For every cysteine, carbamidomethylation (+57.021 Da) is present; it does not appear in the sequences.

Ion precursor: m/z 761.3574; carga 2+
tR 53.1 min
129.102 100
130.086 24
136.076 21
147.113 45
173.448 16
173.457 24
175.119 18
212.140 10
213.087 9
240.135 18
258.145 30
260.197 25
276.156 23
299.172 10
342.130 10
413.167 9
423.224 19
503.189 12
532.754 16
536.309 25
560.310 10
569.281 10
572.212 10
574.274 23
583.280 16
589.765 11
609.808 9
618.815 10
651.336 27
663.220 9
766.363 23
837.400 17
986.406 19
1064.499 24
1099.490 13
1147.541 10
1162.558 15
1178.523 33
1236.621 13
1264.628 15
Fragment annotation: y1 +K (147.113), y2 +E (276.156), y3 +F (423.224), y4 +L (536.309), y5 +D (651.336), y6 +N(deam) (766.363), y7 +A (837.400), y10 +PDE (1178.523), y10 2+ (589.765), b9 (986.406), b10 +L (1099.490), y1-H2O (129.102), y1-NH3 (130.086), y2-H2O (258.145), b2-H2O (212.140), int PD (213.087), int PDE (342.130), int PDEA (413.167)
Assignment: KTNPDEAN(deam)DLFEK (firm, 99%)
PTMs: deamidation on N8
Error: +0.5 ppm
Matched intensity: 57%
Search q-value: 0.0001
Taxon: Fusobacterium nucleatum
Neutral mass: 1520.700 Da

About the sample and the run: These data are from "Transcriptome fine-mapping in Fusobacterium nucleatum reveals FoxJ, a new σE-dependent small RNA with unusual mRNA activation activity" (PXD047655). Source species: Fusobacterium nucleatum subsp. nucleatum ATCC 23726. Conditions of this sample: strain: ATCC 23726; material: cells; genome: NZ_CP028109.1. Enzyme: trypsin. How were the spectra acquired? On Orbitrap Fusion, using HCD.